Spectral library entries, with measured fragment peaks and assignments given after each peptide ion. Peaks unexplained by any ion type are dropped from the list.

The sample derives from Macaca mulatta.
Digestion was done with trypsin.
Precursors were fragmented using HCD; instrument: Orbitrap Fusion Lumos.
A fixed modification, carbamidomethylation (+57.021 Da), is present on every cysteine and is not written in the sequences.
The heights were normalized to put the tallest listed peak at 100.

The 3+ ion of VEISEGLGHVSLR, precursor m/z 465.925
175.119 16 y1
189.087 9 int(SE-CO)
201.124 100 a2
215.139 34 int(EI-CO)
217.083 12 int(SE)
229.119 73 b2
243.135 10 int(EI)
274.104 23 int(SEG)
306.186 8 y5²⁺
334.693 9 y6²⁺
352.195 5 y10³⁺
375.236 27 y3
387.191 8 int(ISEG)
391.239 9 y7²⁺
419.750 41 y8²⁺
474.304 29 y4
475.268 12 y9-H2O²⁺
484.271 15 y9²⁺
527.787 68 y10²⁺
575.326 8 y11-H2O²⁺
584.330 32 y11²⁺
611.365 21 y5
639.844 9 y12-H2O²⁺
668.387 78 y6
781.472 11 y7
838.490 58 y8
967.532 21 y9
1054.566 40 y10
Estimated confidence: very strong

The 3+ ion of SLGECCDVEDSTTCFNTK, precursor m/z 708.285
173.129 100 a2
187.071 8 int(GE)
201.124 29 b2
227.067 13 int(ED-H2O)
245.078 11 int(ED)
248.161 13 y2
258.146 13 b3
262.087 7 int(TC)
276.067 8 int(CD)
321.070 8 int(CC)
345.178 7 y3-NH3
347.104 16 int(GEC)
362.205 24 y3
375.135 6 int(CDV)
387.190 11 b4
436.097 28 int(CCD)
509.273 35 y4
519.226 5 a5
523.202 5 int(TCFN)
529.204 6 b5-H2O
535.167 11 int(CCDV)
547.221 11 b5
669.305 56 y5
752.341 6 y6-H2O
770.353 83 y6
804.262 9 b7-H2O
822.279 48 b7
871.399 35 y7
893.348 6 a8
903.337 12 b8-H2O
921.346 17 b8
940.421 6 y8-H2O
958.431 32 y8
1050.386 7 b9
1055.446 9 y9-H2O
1073.459 45 y9
1165.410 9 b10
1184.489 14 y10-H2O
1202.499 24 y10
Estimated confidence: very strong